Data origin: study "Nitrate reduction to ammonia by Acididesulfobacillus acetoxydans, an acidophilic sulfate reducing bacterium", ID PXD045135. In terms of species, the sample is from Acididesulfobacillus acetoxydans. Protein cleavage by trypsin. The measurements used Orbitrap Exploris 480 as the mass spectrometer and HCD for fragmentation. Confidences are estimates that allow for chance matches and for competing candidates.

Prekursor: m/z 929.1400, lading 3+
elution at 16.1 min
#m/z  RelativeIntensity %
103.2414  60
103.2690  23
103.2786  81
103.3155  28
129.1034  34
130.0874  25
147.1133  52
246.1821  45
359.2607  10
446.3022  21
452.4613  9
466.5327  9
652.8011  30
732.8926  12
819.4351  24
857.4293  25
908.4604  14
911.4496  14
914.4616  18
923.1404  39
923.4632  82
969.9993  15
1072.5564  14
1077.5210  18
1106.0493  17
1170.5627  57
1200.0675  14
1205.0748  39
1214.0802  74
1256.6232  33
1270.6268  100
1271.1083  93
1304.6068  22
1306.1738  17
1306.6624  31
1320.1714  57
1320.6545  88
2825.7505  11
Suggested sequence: NSEAGTMRAEGVTPGVRPAGSGAGESLVK
ID confidence: 90%
Also possible: -
PTMs: none
Monoisotopic mass: 2784.3825 Da
Explained intensity: 58%
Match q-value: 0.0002
Species: Acididesulfobacillus acetoxydans
Observed mass: 2784.398 Da
Peak labels: y1 at 147.1133, y2 at 246.1821, y3 at 359.2607, y4 at 446.3022, y12 at 1072.5564, y21++ at 969.9993, b13 at 1304.6068, b13++ at 652.8011, b17++ at 857.4293, b23++ at 1077.5210, b24++ at 1106.0493, b25++ at 1170.5627, b26++ at 1214.0802, b27++ at 1270.6268, b28++ at 1320.1714, y1-H2O at 129.1034, y1-NH3 at 130.0874, y16-NH3++ at 732.8926, b26-H2O++ at 1205.0748, parent-H2O+++ at 923.1404, parent-NH3+++ at 923.4632